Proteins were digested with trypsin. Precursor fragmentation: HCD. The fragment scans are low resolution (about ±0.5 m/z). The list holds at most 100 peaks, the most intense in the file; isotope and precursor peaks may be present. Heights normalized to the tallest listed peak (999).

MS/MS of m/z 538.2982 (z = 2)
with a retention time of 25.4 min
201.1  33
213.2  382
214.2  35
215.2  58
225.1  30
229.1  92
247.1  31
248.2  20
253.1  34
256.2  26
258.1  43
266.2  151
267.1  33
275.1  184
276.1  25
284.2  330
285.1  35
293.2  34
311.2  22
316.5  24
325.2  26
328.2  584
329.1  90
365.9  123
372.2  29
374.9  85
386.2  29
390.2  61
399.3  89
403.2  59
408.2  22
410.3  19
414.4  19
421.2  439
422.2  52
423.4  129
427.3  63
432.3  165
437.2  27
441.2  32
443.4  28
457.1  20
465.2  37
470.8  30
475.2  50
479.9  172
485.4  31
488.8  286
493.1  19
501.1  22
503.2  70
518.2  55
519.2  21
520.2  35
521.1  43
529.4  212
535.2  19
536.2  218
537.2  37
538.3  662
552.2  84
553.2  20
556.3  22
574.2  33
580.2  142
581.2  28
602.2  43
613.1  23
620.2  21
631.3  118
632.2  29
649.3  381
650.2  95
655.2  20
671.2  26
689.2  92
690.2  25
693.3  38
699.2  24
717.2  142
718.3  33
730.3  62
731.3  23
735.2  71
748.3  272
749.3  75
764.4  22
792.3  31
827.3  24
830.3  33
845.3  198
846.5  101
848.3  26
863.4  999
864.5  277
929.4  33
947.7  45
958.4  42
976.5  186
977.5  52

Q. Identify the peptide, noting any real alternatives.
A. VLDVLDHHK
Chance of being right: 0.99

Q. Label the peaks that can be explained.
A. 213.2 b_2, 266.2 y_2-H2O, 284.2 y_2, 328.2 b_3, 374.9 y_6(2+), 399.3 a_4, 403.2 y_3-H2O, 421.2 y_3, 422.2 y_3 13C, 423.4 y_7-H2O(2+), 427.3 b_4, 432.3 y_7(2+), 479.9 y_8-H2O(2+), 488.8 y_8(2+), 529.4 p-H2O(2+), 536.2 y_4, 537.2 y_4 13C, 631.3 y_5-H2O, 649.3 y_5, 650.2 y_5 13C, 748.3 y_6, 749.3 y_6 13C, 792.3 b_7, 845.3 y_7-H2O, 846.5 y_7-H2O 13C, 863.4 y_7, 864.5 y_7 13C, 929.4 b_8, 976.5 y_8, 977.5 y_8 13C

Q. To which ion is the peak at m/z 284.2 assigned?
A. The ion y_2 gives the peak at m/z 284.2; it corresponds to the last 2 residues (HK), charge 1+.

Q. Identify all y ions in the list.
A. y2, y3, y4, y5, y6, y7 and y8.

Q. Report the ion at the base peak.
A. The peak at m/z 863.4 is the ion y_7, which here means the last 7 residues (DVLDHHK), charge 1+.